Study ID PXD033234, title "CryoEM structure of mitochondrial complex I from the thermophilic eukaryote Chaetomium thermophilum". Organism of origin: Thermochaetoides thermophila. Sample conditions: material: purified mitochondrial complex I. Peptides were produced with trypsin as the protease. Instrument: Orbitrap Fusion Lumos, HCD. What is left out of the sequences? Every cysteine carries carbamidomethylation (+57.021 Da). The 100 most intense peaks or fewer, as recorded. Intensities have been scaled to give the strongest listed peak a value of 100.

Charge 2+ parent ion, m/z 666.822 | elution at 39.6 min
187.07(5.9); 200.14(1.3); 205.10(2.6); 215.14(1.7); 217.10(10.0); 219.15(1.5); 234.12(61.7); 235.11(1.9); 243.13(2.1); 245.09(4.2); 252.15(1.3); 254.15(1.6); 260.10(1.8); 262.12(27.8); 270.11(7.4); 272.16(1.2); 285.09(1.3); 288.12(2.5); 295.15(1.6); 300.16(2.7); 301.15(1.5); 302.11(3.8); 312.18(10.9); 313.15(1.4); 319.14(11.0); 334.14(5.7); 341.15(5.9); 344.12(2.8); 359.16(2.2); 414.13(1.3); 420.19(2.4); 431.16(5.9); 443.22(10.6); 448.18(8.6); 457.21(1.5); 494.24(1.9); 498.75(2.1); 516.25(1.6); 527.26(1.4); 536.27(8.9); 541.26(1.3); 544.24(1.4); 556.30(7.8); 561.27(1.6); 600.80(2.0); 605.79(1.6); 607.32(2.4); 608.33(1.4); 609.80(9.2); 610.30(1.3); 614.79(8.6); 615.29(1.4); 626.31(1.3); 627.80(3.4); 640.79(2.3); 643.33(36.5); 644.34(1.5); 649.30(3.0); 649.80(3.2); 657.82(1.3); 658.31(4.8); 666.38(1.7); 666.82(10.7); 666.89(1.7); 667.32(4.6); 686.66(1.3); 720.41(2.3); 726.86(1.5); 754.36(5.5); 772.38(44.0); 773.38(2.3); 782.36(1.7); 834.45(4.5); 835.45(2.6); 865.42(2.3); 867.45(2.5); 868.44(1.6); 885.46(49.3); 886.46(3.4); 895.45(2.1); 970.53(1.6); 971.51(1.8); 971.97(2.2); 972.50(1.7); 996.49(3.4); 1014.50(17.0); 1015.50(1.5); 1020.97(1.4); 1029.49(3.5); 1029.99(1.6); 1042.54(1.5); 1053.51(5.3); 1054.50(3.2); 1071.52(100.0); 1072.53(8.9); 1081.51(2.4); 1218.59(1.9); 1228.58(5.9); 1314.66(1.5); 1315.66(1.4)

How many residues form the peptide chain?
It contains 11 residues.

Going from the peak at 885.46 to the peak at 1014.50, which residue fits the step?
Observed 129.04, residue mass 129.04, matched to glutamate (E).

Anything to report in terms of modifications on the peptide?
No reportable modification.

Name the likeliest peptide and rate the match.
NFGELESLMHR (prob. 99%)

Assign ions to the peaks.
- y2, 312.18
- y3, 443.22
- y4, 556.30
- y5, 643.33
- y6, 772.38
- y7, 885.46
- y8, 1014.50
- y9, 1071.52
- y9²⁺, 536.27
- y10, 1218.59
- y10²⁺, 609.80
- b2, 262.12
- b3, 319.14
- b4, 448.18
- b5, 561.27
- y2-NH3, 295.15
- y5-NH3, 626.31
- y6-H2O, 754.36
- y7-H2O, 867.45
- y7-NH3, 868.44
- y8-H2O, 996.49
- y8-H2O²⁺, 498.75
- y9-H2O, 1053.51
- y9-NH3, 1054.50
- y9-H2O²⁺, 527.26
- y10-H2O²⁺, 600.80
- b2-NH3, 245.09
- b3-NH3, 302.11
- b4-NH3, 431.16
- b5-NH3, 544.24
- a2, 234.12
- a4, 420.19
- parent-H2O²⁺, 657.82
- parent-NH3²⁺, 658.31
- parent²⁺, 666.82
- int. GE, 187.07
- int. FG, 205.10
- int. EL-CO, 215.14
- int. EL, 243.13
- int. GEL, 300.16
- int. FGE, 334.14
- y10²⁺ M+1, 610.30
- y5 M+1, 644.34
- parent²⁺ M+1, 667.32
- y6 M+1, 773.38
- y7 M+1, 886.46
- y9 M+1, 1072.53

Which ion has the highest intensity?
The ion at m/z 1071.52 is y9, corresponding to the last 9 residues (GELESLMHR), charge 1+.

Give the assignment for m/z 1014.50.
For m/z 1014.50, the assignment is y8: the last 8 residues (ELESLMHR), charge 1+.

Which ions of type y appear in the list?
y2, y3, y4, y5, y6, y7, y8, y9 and y10.

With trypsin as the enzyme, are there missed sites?
No.